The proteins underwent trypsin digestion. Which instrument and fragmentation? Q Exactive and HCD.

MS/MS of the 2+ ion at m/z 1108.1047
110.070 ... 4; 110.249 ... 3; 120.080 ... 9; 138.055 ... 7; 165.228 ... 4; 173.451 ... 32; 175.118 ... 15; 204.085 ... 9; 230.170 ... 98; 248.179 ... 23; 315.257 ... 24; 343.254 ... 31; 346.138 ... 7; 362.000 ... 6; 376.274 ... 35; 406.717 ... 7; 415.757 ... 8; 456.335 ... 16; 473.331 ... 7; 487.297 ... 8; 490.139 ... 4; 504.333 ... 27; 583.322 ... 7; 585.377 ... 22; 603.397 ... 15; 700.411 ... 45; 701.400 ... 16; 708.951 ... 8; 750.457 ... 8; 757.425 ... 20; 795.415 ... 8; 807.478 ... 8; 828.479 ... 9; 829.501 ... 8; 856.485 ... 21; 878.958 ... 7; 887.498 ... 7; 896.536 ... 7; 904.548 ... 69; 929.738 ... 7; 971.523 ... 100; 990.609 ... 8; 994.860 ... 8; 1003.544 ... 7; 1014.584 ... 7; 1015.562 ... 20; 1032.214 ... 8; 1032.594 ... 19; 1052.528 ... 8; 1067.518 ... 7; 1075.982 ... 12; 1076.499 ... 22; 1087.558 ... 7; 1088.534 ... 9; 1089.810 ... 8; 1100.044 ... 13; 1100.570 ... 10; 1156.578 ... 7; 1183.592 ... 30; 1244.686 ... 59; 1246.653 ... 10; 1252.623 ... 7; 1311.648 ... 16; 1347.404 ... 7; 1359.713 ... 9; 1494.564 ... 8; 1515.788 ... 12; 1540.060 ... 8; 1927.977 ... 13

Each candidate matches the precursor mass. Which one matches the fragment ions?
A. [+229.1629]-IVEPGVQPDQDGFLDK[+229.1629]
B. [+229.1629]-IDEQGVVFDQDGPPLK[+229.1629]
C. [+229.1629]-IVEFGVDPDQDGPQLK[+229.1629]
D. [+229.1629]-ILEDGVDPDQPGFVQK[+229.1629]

D, namely [+229.1629]-ILEDGVDPDQPGFVQK[+229.1629]. Count the b and y ions that match: 2 for A, 2 for B, 3 for C and 19 for D.

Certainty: 99%
Ion assignments: immonium F (120.080) | whole tag (230.170) | a1 (315.257) | b1 (343.254) | y1 (376.274) | b2 (456.335) | y2-NH3 (487.297) | y2 (504.333) | b3 (585.377) | y3 (603.397) | b4 (700.411) | y4 (750.457) | b5 (757.425) | y5 (807.478) | b6 (856.485) | y6-NH3 (887.498) | y6 (904.548) | b7 (971.523) | y7-NH3 (1015.562) | y7 (1032.594) | b9 (1183.592) | y9 (1244.686) | b10 (1311.648) | y10 (1359.713) | y12 (1515.788)